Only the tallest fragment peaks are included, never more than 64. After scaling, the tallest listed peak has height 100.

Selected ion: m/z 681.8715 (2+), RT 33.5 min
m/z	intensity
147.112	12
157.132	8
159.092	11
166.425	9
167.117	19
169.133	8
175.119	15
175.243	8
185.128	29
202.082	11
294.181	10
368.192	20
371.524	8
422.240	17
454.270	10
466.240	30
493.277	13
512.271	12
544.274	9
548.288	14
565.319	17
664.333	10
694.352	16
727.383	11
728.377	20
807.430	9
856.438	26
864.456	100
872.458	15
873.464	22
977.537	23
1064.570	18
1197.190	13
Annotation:
| m/z | ion |
|---|---|
| 157.13 | a2 |
| 167.12 | b2-H2O |
| 175.12 | y1 |
| 185.13 | b2 |
| 202.08 | NS internal |
| 368.19 | b4-H2O |
| 466.24 | y4 |
| 694.35 | y6 |
| 807.43 | y7 |
| 864.46 | y8 |
| 977.54 | y9 |
| 1064.57 | y10 |
Likeliest peptide: LANSIGLIDAGYR
Chance of being right: 0.99
Mods: none
Elemental formula: C60H99N17O19
Mass error: -1.4 ppm
Share of listed intensity explained: 52%
Backbone bonds with an ion: 8 of 12
Neutral mass: 1361.728 Da

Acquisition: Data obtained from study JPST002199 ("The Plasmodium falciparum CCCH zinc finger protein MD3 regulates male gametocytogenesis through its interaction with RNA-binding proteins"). For digestion, trypsin was used. Fragmentation | HCD.